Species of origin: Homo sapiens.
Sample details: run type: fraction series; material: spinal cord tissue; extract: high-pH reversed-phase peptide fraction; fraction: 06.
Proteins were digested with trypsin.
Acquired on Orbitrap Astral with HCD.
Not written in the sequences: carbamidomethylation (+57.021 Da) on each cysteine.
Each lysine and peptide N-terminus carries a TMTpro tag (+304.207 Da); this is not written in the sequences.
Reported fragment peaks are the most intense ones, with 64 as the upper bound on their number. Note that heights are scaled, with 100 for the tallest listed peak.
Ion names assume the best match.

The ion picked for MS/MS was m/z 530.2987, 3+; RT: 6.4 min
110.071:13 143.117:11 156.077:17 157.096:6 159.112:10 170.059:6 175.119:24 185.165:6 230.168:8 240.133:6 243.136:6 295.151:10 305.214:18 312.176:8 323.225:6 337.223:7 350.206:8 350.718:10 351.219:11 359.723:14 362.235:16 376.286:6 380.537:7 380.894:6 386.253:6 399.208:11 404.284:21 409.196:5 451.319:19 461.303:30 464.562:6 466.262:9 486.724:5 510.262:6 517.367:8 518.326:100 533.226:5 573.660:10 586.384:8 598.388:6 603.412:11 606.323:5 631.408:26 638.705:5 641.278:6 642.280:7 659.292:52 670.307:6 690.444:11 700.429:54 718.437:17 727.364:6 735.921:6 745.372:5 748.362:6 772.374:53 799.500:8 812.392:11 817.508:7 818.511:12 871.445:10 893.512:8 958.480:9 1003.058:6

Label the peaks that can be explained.
175.119 -> y1 | 312.176 -> y2 | 399.208 -> y3 | 659.292 -> y5 | 772.374 -> y6 | 871.445 -> y7 | 958.480 -> y8 | 362.235 -> b1 | 461.303 -> b2 | 518.326 -> b3 | 631.408 -> b4 | 718.437 -> b5 | 817.508 -> b6 | 295.151 -> y2-NH3 | 641.278 -> y5-H2O | 700.429 -> b5-H2O | 799.500 -> b6-H2O | 603.412 -> a4 | 690.444 -> a5 | 157.096 -> internal VG | 110.071 -> imm H | 305.214 -> cleaved tag

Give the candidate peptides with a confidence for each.
GVGISVLEMSHR (99%)